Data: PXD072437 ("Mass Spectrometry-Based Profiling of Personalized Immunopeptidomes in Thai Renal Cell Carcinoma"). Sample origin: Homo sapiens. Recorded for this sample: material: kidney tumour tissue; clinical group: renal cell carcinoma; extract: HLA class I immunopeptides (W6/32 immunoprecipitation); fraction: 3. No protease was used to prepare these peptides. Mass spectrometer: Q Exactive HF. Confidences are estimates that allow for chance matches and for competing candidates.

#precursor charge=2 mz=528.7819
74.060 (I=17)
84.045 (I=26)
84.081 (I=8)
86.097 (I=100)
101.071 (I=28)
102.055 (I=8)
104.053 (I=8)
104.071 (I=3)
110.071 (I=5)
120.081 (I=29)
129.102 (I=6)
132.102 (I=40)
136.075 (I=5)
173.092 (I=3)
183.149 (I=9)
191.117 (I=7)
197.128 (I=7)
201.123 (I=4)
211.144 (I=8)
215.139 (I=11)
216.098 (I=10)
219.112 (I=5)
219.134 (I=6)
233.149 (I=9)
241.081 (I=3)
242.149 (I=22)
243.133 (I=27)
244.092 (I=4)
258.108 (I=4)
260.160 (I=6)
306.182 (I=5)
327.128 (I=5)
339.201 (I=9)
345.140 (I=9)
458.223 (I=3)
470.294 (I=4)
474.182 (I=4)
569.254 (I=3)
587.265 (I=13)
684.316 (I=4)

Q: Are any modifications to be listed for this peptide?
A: No modifications to list.

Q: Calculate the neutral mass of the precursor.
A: M = (m/z − 1.00728) × 2 = 1055.549 Da.

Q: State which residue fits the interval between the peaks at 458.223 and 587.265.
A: A difference of 129.042 is observed; it matches glutamate (E), residue mass 129.043.

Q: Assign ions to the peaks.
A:
84.045: immonium E-H2O
86.097: immonium L/I
101.071: immonium Q
102.055: immonium E
132.102: y1
183.149: internal PL-CO
211.144: internal PL
215.139: a2
216.098: internal SQ
242.149: y2-H2O
243.133: b2
258.108: internal QE
260.160: y2
327.128: internal ESQ-H2O
339.201: internal PLQ
345.140: internal ESQ
458.223: b4
470.294: y4
474.182: internal ESQE
569.254: b5-H2O
587.265: b5
684.316: b6

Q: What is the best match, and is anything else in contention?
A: IESQEPLQL
Confidence: 0.99
Also possible: nothing close